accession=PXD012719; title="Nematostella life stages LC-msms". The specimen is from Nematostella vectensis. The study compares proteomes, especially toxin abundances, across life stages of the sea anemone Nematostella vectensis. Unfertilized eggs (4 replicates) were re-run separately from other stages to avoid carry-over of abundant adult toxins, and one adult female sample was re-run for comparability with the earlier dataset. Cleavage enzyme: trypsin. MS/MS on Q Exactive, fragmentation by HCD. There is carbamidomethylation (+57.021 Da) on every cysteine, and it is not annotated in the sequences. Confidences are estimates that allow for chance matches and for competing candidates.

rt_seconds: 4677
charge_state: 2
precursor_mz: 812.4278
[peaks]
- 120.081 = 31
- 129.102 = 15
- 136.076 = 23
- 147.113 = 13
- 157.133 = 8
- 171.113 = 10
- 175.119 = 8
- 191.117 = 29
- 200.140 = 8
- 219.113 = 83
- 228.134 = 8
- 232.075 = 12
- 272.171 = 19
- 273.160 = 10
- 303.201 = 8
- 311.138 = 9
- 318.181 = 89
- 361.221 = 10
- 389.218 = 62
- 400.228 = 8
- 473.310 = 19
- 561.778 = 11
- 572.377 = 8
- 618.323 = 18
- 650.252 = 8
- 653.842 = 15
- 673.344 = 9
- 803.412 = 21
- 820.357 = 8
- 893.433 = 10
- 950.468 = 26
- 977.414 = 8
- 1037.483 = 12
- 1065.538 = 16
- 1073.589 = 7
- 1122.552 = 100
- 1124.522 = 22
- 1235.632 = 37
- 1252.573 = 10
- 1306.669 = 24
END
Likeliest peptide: AFVAIGDSN[Ammonia-loss]GHVGLGVK
Posterior probability: 70%
Neutral mass: 1622.841 Da
Interpreted peaks:
- immonium F, 120.081
- y1-H2O, 129.102
- y1, 147.113
- internal-VA, 171.113
- a2, 191.117
- b2, 219.113
- internal-GLG, 228.134
- y3, 303.201
- b3, 318.181
- a4, 361.221
- b4, 389.218
- y5, 473.310
- y12^2, 561.778
- y6, 572.377
- y13^2, 618.323
- y14^2, 653.842
- p-H2O^2, 803.412
- y11, 1065.538
- y12, 1122.552
- y13, 1235.632
- y14, 1306.669